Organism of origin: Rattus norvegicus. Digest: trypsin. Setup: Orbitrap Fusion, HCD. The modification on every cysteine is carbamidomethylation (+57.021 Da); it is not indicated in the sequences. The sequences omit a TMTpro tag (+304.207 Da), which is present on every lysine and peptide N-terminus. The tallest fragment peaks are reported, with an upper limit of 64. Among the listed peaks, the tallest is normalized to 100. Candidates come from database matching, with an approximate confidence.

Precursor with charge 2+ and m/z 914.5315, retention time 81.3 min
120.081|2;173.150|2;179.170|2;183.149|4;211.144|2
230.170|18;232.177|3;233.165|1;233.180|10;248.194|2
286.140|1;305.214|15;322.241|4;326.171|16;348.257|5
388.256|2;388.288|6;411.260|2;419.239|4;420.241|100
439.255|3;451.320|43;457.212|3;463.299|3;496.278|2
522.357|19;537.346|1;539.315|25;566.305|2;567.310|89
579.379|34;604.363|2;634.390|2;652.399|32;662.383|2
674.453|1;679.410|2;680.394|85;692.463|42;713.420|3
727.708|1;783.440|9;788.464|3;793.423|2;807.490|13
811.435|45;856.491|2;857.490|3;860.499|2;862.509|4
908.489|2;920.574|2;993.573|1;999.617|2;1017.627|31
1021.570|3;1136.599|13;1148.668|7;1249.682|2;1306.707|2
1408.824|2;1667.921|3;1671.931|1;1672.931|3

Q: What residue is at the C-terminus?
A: Lysine, K.

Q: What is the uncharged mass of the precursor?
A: The expression (m/z − 1.00728) × 2 evaluates to 1827.048 Da.

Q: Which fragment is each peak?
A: 451.32: y1, 522.36: y2, 579.38: y3, 692.46: y4, 807.49: y5, 920.57: y6, 1017.63: y7, 1148.67: y8, 1408.82: y10, 420.24: b1, 567.31: b2, 680.39: b3, 811.44: b4, 908.49: b5, 1021.57: b6, 1136.60: b7, 1249.68: b8, 1306.71: b9, 674.45: y4-H2O, 999.62: y7-H2O, 662.38: b3-H2O, 793.42: b4-H2O, 539.32: a2, 652.40: a3, 783.44: a4, 993.57: a6, 183.15: int(PL-CO), 211.14: int(PL), 286.14: int(DLG), 326.17: int(PLD), 439.26: int(PLDL), 457.21: int(MPLD), 496.28: int(PLDLG), 120.08: Imm-F, 305.21: intact tag

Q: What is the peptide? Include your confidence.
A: DFIMPLDLGAK
Confidence: 99%